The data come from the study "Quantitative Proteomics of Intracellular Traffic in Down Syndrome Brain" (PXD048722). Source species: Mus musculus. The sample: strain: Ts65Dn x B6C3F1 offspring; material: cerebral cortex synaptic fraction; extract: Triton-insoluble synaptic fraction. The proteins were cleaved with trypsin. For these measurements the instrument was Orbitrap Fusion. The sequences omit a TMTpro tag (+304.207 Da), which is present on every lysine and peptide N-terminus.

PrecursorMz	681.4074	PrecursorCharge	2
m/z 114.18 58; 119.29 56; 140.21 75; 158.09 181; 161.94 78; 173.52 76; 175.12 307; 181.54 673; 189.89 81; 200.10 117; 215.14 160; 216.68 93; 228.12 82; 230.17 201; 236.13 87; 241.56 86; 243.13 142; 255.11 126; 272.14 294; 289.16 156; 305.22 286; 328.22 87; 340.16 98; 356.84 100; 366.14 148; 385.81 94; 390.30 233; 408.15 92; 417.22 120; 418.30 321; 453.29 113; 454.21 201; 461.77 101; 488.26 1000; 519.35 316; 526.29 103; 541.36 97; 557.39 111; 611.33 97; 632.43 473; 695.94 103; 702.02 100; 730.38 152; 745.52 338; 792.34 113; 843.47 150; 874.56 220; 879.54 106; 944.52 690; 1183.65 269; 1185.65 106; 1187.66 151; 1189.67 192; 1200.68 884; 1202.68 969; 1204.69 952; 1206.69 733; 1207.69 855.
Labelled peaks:
488.26 y4
944.52 y8
632.43 b3
745.52 b4
418.30 b1
519.35 b2
175.12 y1
272.14 y2-NH3
305.22 whole tag
390.30 a1
874.56 b5
158.09 y1-NH3
289.16 y2
730.38 y6
843.47 y7
417.22 y3
328.22 TLL internal
Peptide: ITLLEAQNR - 0.99
Mods: only the fixed ones; Elemental formula: C53[13C]7H105N15[15N]2O18; Calculated monoisotopic mass: 1360.7999 Da; Precursor mass error: +0.3 ppm; Intensity explained: 37%; Bond coverage: 8 of 8; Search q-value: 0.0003; Source protein: Golgb1 protein (Golgb1, B2RWW2); Position in protein: 516-524; Organism: Mus musculus; Neutral mass: 1360.800 Da